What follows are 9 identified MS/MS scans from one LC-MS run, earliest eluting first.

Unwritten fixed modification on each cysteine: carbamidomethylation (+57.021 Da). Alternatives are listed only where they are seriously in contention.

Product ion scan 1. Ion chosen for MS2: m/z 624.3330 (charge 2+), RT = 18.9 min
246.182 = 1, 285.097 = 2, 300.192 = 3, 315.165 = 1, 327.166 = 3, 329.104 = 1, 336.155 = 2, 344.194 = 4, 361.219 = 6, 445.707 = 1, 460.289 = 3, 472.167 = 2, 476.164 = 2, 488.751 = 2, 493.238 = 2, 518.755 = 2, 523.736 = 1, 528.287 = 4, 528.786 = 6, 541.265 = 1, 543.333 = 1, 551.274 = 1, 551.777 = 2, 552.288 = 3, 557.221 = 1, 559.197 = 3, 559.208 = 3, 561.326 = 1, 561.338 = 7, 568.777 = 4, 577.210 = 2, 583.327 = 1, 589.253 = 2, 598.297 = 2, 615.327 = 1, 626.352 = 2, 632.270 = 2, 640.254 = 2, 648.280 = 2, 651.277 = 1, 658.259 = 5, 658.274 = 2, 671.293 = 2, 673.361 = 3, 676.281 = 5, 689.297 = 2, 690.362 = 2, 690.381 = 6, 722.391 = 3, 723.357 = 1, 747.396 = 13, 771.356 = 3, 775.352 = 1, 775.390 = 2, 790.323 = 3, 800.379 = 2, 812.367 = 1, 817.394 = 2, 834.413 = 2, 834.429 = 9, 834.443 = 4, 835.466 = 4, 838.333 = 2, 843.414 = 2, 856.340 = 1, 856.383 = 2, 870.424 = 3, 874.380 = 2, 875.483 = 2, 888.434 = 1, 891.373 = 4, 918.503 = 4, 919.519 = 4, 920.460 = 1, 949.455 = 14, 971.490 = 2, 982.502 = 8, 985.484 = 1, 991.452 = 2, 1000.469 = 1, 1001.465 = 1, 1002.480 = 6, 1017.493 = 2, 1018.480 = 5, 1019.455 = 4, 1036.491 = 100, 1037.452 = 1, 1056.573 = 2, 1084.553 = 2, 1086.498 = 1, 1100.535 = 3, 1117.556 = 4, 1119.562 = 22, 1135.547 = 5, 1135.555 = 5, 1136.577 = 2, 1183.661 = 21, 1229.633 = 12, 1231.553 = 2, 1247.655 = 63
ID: KHM(ox)LFQNSVK, 0.90
Precursor mass error: +1.8 ppm
Matched intensity: 24%
Bond coverage: 6 of 9
Marked peaks: 246.182 -> y2, 493.238 -> b8-NH3++, 551.274 -> b9++, 551.777 -> y9-NH3++, 615.327 -> precursor-H2O++, 722.391 -> y6, 835.466 -> y7, 918.503 -> y8-CH4SO, 982.502 -> y8, 1002.480 -> b8, 1119.562 -> y9, 1247.655 -> precursor

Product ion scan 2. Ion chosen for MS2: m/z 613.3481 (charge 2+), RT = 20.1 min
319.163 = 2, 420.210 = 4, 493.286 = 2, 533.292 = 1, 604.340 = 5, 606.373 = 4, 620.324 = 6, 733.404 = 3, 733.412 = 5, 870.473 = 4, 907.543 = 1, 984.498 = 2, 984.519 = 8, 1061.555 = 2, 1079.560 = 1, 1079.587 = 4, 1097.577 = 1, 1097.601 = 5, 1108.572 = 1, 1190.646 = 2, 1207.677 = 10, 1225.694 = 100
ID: KINHISITGDK, 0.99
Precursor mass error: -0.8 ppm
Matched intensity: 87%
Bond coverage: 9 of 10
Marked peaks: 319.163 -> y3, 420.210 -> y4, 493.286 -> b4, 533.292 -> y5, 604.340 -> precursor-H2O++, 606.373 -> b5, 620.324 -> y6, 733.412 -> y7, 870.473 -> y8, 907.543 -> b8, 984.519 -> y9, 1079.587 -> b10, 1097.601 -> y10, 1225.694 -> precursor

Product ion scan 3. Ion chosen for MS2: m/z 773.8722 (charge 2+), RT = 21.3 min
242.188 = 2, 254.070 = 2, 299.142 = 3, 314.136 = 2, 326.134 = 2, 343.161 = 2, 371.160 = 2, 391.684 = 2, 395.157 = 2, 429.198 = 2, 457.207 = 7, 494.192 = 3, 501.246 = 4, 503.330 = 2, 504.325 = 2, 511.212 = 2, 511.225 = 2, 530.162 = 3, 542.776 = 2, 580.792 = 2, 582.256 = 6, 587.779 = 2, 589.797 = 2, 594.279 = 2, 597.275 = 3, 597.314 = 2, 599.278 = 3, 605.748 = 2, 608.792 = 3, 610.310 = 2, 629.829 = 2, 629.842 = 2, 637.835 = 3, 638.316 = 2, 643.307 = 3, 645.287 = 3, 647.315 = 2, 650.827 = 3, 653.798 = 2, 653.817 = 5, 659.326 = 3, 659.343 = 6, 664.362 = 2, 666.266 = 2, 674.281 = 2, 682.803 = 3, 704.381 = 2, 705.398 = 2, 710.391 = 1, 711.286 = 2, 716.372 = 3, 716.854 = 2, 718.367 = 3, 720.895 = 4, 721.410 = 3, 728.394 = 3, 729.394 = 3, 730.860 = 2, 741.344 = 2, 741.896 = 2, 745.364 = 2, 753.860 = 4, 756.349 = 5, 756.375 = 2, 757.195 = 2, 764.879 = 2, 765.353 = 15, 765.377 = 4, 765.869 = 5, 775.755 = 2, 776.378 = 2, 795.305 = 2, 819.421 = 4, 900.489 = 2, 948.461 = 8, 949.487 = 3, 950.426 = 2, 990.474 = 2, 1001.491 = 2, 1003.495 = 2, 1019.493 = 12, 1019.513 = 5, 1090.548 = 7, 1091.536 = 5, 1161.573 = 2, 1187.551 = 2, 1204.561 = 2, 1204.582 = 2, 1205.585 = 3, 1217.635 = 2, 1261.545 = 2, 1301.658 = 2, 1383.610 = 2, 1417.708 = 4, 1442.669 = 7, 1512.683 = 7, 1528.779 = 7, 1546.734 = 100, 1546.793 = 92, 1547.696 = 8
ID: DNLNAAEDNSDLKK, 0.98
Precursor mass error: +1.8 ppm
Matched intensity: 40%
Bond coverage: 7 of 13
Marked peaks: 326.134 -> b3-NH3, 343.161 -> b3, 457.207 -> b4, 501.246 -> y9-H2O++, 511.212 -> b5-NH3, 582.256 -> b6-NH3, 594.279 -> y11-NH3++, 599.278 -> b6, 650.827 -> y12-NH3++, 659.343 -> y12++, 704.381 -> y6, 711.286 -> b7-NH3, 764.879 -> precursor-H2O++, 765.353 -> precursor-NH3++, 819.421 -> y7, 948.461 -> y8, 1001.491 -> y9-H2O, 1019.493 -> y9, 1090.548 -> y10, 1187.551 -> y11-NH3, 1204.582 -> y11, 1205.585 -> y11 isotope, 1383.610 -> b13-NH3, 1546.734 -> precursor

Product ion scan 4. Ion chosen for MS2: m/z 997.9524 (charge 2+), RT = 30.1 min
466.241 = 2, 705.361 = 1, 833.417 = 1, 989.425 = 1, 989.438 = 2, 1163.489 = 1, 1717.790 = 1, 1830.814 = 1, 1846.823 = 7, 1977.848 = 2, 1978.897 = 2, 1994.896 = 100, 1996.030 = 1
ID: YNGKELQETGMYDYGAR, 0.85 / YNGKEIQETGMYDYGAR, 0.05
I/L variants: identical fragment masses.
Precursor mass error: +3.1 ppm
Matched intensity: 87%
Bond coverage: 4 of 16
Marked peaks (best match): 466.241 -> y4, 705.361 -> b6, 833.417 -> b7, 989.438 -> precursor-NH3++, 1717.790 -> y15, 1994.896 -> precursor

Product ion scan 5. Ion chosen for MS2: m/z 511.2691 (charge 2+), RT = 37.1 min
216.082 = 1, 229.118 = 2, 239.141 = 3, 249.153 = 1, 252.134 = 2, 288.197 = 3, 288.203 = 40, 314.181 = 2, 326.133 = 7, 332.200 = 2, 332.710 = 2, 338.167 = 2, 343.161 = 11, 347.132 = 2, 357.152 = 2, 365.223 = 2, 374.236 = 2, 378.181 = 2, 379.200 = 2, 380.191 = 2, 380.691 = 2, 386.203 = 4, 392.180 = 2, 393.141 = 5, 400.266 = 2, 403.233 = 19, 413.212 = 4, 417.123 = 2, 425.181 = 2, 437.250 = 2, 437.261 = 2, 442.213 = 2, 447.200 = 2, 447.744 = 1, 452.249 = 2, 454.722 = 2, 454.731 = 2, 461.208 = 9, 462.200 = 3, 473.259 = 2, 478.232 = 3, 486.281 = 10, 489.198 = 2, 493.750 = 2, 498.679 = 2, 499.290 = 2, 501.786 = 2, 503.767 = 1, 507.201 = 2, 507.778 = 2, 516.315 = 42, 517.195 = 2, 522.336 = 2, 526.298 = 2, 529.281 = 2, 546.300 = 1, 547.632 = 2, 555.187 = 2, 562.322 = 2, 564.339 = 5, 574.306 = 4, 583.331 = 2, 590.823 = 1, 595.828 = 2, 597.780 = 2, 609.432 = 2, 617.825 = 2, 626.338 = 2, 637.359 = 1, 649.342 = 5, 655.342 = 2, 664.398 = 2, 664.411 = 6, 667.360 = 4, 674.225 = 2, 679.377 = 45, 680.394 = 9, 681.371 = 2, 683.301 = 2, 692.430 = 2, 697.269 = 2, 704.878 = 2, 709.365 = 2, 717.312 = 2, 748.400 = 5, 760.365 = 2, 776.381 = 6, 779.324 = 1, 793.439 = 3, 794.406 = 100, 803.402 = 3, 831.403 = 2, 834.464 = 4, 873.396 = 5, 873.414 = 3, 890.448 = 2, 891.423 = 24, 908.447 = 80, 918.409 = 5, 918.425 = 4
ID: LNDYLDLR, 0.99
Precursor mass error: -0.4 ppm
Matched intensity: 65%
Bond coverage: 6 of 7
Marked peaks: 229.118 -> internal-LD, 288.203 -> y2, 326.133 -> b3-NH3, 343.161 -> b3, 386.203 -> y3-NH3, 392.180 -> internal-DYL, 393.141 -> internal-NDY, 403.233 -> y3, 454.731 -> y7++, 489.198 -> b4-NH3, 499.290 -> y4-NH3, 516.315 -> y4, 679.377 -> y5, 717.312 -> b6-NH3, 794.406 -> y6, 890.448 -> y7-H2O, 891.423 -> y7-NH3, 908.447 -> y7

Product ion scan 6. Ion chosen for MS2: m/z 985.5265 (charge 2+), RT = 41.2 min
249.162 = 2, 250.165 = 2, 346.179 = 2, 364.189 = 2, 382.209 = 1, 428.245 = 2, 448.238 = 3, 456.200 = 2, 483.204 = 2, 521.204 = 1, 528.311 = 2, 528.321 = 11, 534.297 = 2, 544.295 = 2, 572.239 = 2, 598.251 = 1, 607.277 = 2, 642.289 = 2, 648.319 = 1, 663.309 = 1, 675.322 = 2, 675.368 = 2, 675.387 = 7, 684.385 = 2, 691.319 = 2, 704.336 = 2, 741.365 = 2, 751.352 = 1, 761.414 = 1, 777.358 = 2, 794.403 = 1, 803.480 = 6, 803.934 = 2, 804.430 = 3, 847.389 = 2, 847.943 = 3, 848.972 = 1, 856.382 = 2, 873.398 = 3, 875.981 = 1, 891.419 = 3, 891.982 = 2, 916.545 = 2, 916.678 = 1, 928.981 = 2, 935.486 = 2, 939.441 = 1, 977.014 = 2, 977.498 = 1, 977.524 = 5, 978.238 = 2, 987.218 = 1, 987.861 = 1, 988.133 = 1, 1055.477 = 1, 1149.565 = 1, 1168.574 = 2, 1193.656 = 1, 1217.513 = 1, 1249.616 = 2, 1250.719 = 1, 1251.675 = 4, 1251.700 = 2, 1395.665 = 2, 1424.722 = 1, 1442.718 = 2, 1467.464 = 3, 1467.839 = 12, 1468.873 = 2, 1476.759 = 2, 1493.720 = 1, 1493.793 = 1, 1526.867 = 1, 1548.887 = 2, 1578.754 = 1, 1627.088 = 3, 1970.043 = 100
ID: IYSINEGNYIKFPQGVK, 0.99
Precursor mass error: +3.8 ppm
Matched intensity: 53%
Bond coverage: 9 of 16
Marked peaks: 249.162 -> a2, 346.179 -> b3-H2O, 364.189 -> b3, 528.311 -> y5, 675.387 -> y6, 803.480 -> y7, 803.934 -> y14++, 873.398 -> b8-H2O, 891.419 -> b8, 916.545 -> y8, 928.981 -> y16++, 977.014 -> precursor-NH3++, 1149.565 -> b10-H2O, 1193.656 -> y10, 1424.722 -> b12-H2O, 1442.718 -> b12, 1476.759 -> y13-NH3, 1493.793 -> y13, 1970.043 -> precursor

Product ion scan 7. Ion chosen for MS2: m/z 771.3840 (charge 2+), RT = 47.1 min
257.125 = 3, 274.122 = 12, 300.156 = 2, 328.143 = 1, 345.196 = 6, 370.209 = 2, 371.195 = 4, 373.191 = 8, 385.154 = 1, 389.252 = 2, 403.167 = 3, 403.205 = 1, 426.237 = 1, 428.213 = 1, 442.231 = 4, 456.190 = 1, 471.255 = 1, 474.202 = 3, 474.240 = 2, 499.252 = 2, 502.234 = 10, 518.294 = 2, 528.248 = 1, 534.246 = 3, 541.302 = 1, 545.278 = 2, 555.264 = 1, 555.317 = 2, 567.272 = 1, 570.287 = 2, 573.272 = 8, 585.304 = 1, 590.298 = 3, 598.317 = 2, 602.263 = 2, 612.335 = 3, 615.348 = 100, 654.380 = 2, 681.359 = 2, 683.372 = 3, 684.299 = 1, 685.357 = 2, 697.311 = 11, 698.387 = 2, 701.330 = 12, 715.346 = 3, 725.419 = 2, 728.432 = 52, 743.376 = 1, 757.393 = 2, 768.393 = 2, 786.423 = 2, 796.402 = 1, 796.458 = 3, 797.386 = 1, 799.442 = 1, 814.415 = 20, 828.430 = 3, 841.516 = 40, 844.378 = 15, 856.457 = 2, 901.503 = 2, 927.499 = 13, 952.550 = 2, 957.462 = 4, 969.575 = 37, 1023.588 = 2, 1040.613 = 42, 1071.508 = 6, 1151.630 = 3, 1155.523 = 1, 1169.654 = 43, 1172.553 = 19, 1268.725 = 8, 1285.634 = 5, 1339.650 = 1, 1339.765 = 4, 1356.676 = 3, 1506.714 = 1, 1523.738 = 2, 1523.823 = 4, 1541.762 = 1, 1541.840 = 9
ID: NAAITNLFYMNNR, 0.90
Precursor mass error: +5.1 ppm
Matched intensity: 14%
Bond coverage: 9 of 12
Marked peaks: 257.125 -> b3, 370.209 -> b4, 403.205 -> y3, 471.255 -> b5, 534.246 -> y4, 585.304 -> b6, 681.359 -> b7-NH3, 697.311 -> y5, 698.387 -> b7, 828.430 -> b8-NH3, 844.378 -> y6, 957.462 -> y7, 1071.508 -> y8, 1155.523 -> y9-NH3, 1172.553 -> y9, 1285.634 -> y10, 1339.650 -> y11-NH3, 1356.676 -> y11, 1541.762 -> precursor

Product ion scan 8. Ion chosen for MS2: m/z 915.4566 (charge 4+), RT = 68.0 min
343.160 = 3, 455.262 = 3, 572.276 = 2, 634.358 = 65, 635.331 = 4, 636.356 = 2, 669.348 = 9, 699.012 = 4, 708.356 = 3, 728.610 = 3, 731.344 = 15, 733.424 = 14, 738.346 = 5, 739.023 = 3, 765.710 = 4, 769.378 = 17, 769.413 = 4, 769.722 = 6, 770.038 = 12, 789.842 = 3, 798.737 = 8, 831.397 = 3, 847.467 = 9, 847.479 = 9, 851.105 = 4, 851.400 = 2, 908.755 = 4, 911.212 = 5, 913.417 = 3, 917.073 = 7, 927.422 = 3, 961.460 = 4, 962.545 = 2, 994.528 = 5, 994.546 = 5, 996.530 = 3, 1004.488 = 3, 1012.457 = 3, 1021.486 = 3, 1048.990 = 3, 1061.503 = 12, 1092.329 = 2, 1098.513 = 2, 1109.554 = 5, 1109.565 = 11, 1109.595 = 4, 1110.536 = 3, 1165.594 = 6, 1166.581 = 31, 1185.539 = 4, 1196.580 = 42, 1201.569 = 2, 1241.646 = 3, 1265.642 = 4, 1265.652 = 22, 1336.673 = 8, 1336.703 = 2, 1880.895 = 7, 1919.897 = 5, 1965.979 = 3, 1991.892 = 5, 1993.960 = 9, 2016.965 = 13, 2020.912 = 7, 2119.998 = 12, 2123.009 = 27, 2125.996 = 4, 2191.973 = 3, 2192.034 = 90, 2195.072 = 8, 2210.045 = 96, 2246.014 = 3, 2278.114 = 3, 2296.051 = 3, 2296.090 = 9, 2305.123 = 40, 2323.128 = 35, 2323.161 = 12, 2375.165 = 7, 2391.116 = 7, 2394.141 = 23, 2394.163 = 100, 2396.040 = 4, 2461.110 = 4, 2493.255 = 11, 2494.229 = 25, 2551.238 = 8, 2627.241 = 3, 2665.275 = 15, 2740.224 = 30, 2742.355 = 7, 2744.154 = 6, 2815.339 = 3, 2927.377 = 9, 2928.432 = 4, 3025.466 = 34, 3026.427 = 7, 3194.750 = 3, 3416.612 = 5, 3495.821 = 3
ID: VTVNGVSQEVSHSHASNFLESIAVGDFNVPAGYVK, 0.90
Precursor mass error: -2.5 ppm
Matched intensity: 58%
Bond coverage: 13 of 34
Marked peaks: 343.160 -> internal-AVGD, 634.358 -> y6, 708.356 -> b20+++, 731.344 -> b14++, 733.424 -> y7, 798.737 -> b23+++, 847.467 -> y8, 911.212 -> precursor-NH3++++, 994.528 -> y9, 1109.565 -> y10, 1166.581 -> y11, 1265.652 -> y12, 1336.703 -> y13, 1880.895 -> b18, 1965.979 -> a19, 1993.960 -> b19, 2123.009 -> b20, 2192.034 -> b21-H2O, 2210.045 -> b21, 2305.123 -> b22-H2O, 2323.128 -> b22, 2394.163 -> b23, 2493.255 -> b24, 2665.275 -> b26, 3025.466 -> b29

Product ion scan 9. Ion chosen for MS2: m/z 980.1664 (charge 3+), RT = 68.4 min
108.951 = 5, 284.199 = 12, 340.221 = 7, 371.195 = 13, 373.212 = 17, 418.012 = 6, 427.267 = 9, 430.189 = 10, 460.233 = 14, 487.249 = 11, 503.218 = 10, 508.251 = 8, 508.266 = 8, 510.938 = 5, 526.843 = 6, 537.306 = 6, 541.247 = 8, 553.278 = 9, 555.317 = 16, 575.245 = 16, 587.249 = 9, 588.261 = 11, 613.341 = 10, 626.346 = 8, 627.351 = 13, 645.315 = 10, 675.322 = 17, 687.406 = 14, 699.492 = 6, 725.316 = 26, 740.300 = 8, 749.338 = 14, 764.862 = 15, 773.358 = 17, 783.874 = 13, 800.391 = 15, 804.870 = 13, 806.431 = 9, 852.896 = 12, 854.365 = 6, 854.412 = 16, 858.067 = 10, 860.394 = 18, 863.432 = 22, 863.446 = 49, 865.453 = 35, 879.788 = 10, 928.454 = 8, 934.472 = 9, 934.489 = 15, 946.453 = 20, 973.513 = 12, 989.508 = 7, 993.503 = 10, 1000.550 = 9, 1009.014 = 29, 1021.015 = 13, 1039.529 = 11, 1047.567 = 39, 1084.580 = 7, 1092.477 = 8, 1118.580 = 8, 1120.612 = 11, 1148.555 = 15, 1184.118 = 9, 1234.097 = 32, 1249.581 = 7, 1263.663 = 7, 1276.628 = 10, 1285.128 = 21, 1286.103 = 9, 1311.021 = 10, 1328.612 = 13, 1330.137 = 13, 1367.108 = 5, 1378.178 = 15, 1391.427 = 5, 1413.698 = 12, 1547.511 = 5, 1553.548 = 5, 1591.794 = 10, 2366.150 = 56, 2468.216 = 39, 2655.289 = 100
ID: LAVSTTADYAAFHGGTLSGALAGINATMTR, 0.90
Precursor mass error: +4.1 ppm
Matched intensity: 37%
Bond coverage: 11 of 29
Marked peaks: 284.199 -> b3, 508.251 -> y4, 555.317 -> b6-H2O, 626.346 -> b7-H2O, 675.322 -> y6-H2O, 773.358 -> b16-H2O++, 806.431 -> y7, 863.446 -> y8, 934.472 -> y9, 946.453 -> b20++, 973.513 -> y20++, 993.503 -> b10, 1009.014 -> y21++, 1047.567 -> y10, 1118.580 -> y11, 1234.097 -> y25++, 2366.150 -> y24, 2655.289 -> y27

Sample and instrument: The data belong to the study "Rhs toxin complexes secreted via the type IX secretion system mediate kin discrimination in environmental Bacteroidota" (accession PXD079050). The sample is from Chryseobacterium nematophagum. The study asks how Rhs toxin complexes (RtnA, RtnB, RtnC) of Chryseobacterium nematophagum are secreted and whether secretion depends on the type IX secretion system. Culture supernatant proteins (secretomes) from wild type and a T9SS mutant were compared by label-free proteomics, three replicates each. Sample conditions: material: culture supernatant (secreted proteins); genotype: wild type; time: overnight culture; extract: TCA precipitation. Enzyme used for proteolysis: trypsin. The mass spectrometer used for acquisition was timsTOF HT.